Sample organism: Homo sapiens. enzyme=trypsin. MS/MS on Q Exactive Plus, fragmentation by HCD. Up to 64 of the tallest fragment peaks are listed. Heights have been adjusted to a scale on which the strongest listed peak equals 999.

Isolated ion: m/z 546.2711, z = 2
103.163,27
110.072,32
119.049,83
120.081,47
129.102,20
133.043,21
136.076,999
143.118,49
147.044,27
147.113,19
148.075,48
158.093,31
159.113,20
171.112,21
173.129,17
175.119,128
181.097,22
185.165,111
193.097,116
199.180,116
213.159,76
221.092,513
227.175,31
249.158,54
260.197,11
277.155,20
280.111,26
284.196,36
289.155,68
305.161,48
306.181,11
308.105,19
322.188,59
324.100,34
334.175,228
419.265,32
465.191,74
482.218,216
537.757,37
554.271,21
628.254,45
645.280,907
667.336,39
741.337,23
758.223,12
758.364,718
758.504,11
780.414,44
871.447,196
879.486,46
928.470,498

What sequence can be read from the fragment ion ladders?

The precursor, m/z 546.2711 with charge state 2+, has neutral mass 1090.528 Da.

y series, read from the C-terminus, starting from water plus a proton (19.018):
y1 175.119: +156.101 = R
y2 322.188: +147.069 = F
y3 482.218: +160.030 = C(+57.02)
y4 645.280: +163.062 = Y
y5 758.364: +113.084 = L/I
y6 871.447: +113.083 = L/I
y7 928.470: +57.023 = G
Remaining mass between the last y ion and MH+: 163.06 = Y

Take a proton (1.007) as the start and read the b series from the N-terminus:
b2 221.092: +220.085 = a gap that may be G + Y (this step gives no order)
b3 334.175: +113.083 = L/I

Match = YGLLYC[+57.0215]FR, mass (calc.) = 1090.527 Da. The ladders do not distinguish L from I.

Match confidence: 99%
Peak identities:
y1 175.119
y2 322.188
y3 482.218
y4 645.280
y5 758.364
y6 871.447
y7 928.470
b2 221.092
b3 334.175
y1-NH3 158.093
y2-NH3 305.161
y3-NH3 465.191
y4-NH3 628.254
y5-NH3 741.337
a2 193.097
a3 306.181
prec-NH3^2 537.757
int(GL-CO) 143.118
int(GL) 171.112
int(LL-CO) 199.180
int(LL) 227.175
int(LY-CO) 249.158
int(LY) 277.155
int(C[+57.0215]F-CO) 280.111
int(GLL) 284.196
int(C[+57.0215]F) 308.105
int(YC[+57.0215]) 324.100
F immonium 120.081
C(cam) immonium 133.043
Y immonium 136.076